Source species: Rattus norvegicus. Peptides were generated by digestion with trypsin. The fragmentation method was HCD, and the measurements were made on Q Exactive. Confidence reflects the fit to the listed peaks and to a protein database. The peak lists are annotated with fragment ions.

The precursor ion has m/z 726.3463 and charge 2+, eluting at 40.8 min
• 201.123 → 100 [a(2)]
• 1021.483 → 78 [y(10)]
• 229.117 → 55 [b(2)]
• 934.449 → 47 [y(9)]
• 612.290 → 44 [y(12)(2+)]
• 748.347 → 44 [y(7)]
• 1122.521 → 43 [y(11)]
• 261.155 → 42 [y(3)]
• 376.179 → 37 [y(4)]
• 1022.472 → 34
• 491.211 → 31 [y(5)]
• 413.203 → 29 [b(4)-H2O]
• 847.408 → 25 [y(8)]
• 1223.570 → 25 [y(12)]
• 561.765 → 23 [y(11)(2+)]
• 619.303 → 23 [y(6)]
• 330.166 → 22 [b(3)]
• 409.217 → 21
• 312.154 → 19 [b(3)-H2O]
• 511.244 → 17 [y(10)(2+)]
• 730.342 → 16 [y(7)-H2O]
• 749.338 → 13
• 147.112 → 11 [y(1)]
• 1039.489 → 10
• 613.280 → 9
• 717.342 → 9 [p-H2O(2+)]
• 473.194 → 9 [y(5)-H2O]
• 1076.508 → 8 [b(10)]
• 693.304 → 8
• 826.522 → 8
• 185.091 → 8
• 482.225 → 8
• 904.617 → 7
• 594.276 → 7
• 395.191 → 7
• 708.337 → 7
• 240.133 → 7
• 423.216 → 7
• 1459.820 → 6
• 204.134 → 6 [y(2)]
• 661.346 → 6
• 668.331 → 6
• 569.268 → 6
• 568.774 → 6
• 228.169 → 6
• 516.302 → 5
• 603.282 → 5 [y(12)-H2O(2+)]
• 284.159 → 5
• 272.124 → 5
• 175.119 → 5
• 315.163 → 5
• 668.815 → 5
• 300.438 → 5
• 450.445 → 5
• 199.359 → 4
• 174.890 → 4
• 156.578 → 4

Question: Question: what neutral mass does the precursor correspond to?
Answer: 1450.678 Da, obtained as 2 × (m/z − 1.00728).

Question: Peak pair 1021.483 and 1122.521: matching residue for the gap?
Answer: Gap of 101.038 observed, consistent with residue mass 101.048 for threonine (T).

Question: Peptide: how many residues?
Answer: The peptide has 14 residues.

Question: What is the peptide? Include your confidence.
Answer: DLTTSSVEKDN[Deamidated]GGK - near certain, 99%

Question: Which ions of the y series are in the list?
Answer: y1, y2, y3, y4, y5, y6, y7, y8, y9, y10, y11 and y12.

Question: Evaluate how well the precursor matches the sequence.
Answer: Expected m/z 726.3466; deviation -0.5 ppm.